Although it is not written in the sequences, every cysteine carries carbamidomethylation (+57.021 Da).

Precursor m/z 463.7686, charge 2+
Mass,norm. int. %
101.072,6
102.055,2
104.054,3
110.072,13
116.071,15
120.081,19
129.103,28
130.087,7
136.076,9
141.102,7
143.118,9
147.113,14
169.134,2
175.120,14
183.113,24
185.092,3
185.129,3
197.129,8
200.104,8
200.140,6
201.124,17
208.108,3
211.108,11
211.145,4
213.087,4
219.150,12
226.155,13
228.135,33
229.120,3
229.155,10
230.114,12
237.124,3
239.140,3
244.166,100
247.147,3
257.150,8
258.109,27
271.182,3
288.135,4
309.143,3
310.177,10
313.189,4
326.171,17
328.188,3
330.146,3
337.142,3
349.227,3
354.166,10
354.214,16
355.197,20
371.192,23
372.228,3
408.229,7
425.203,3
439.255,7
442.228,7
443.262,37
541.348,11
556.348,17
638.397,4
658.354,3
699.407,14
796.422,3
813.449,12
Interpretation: INE[Methyl]IAQPK, high
Elemental formula: C41H71N11O13 | Calculated monoisotopic mass: 925.5233 Da | Share of listed intensity explained: 66% | Bonds covered: 7 of 7 | Precursor neutral mass: 925.523 Da | Residues whose order the peaks leave open: none
Peak identities:
| m/z | ion |
|---|---|
| 101.072 | immonium Q |
| 129.103 | y1-H2O |
| 130.087 | y1-NH3 |
| 147.113 | y1 |
| 185.129 | internal-IA |
| 200.104 | internal-AQ |
| 200.140 | a2 |
| 211.108 | b2-NH3 |
| 226.155 | y2-H2O |
| 228.135 | b2 |
| 229.155 | internal-E[Methyl]I-CO |
| 230.114 | internal-NE[Methyl]-CO |
| 239.140 | internal-E[Methyl]I-H2O |
| 244.166 | y2 |
| 257.150 | internal-E[Methyl]I |
| 258.109 | internal-NE[Methyl] |
| 310.177 | internal-E[Methyl]IA-H2O |
| 313.189 | internal-IAQ |
| 328.188 | internal-E[Methyl]IA |
| 354.166 | b3-NH3 |
| 354.214 | y3-H2O |
| 355.197 | y3-NH3 |
| 371.192 | b3 |
| 372.228 | y3 |
| 442.228 | internal-NE[Methyl]IA |
| 443.262 | y4 |
| 556.348 | y5 |
| 699.407 | y6 |
| 796.422 | y7-NH3 |
| 813.449 | y7 |

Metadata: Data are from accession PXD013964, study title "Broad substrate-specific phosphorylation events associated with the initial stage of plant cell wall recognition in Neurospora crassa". Species of origin: Neurospora crassa. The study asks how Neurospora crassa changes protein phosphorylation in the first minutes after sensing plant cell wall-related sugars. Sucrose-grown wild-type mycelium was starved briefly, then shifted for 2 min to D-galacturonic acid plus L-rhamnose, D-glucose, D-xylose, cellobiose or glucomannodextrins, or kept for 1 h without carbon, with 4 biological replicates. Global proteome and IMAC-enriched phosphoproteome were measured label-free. Digestion of the proteins employed trypsin. These spectra were measured on Q Exactive.